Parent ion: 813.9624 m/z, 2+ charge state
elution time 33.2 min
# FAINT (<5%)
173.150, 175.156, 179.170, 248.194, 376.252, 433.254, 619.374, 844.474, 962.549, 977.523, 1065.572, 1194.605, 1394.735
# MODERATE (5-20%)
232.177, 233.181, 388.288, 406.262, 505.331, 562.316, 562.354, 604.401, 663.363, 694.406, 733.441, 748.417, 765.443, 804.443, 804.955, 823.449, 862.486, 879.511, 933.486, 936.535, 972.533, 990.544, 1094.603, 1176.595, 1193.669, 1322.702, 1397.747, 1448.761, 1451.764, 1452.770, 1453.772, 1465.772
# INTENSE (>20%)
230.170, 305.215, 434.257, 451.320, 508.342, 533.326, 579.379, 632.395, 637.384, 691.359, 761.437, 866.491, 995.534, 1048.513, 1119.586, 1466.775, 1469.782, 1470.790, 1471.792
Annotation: 451.320: y(1); 508.342: y(2); 637.384: y(3); 765.443: y(4); 866.491: y(5); 995.534: y(6); 1094.603: y(7); 1193.669: y(8); 434.257: b(1); 533.326: b(2); 632.395: b(3); 761.437: b(4); 862.486: b(5); 990.544: b(6); 1119.586: b(7); 619.374: y(3)-18; 748.417: y(4)-17; 977.523: y(6)-18; 844.474: b(5)-18; 972.533: b(6)-18; 406.262: a(1); 505.331: a(2); 604.401: a(3); 733.441: a(4); 962.549: a(6); 804.955: precursor-18^2; 305.215: cleaved tag
Peptide candidates:
1. [+304.2071]-EVVETQEGK[+304.2071] (0.99)
Modifications: a TMTpro tag on the N-terminus and a TMTpro tag on K9
Theoretical neutral mass: 1625.9121 Da
Precursor error: -1.2 ppm
Matched intensity: 53%
Bonds covered: 8 of 8
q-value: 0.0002
Probably mixed in: [+304.2071]-EQEIEDQK[+304.2071], charge 2, m/z 813.94; its peaks: 562.316: b(2); 579.379: y(2); 691.359: b(3); 694.406: y(3); 804.443: b(4); 823.449: y(4); 933.486: b(5); 936.535: y(5); 1048.513: b(6); 1065.572: y(6)

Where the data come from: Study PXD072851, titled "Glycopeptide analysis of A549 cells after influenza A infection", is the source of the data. Cells lysed in strong lysis buffer, trypsin digestion, TMT labelling, glycopeptide enrichment with phenylboronic acid beads (glyco proteome), off-line pre-fractionation, nano-LC-MS/MS on Orbitrap (Q Exactive Plus / Exploris 480). The proteins underwent trypsin digestion. Fragmentation | HCD.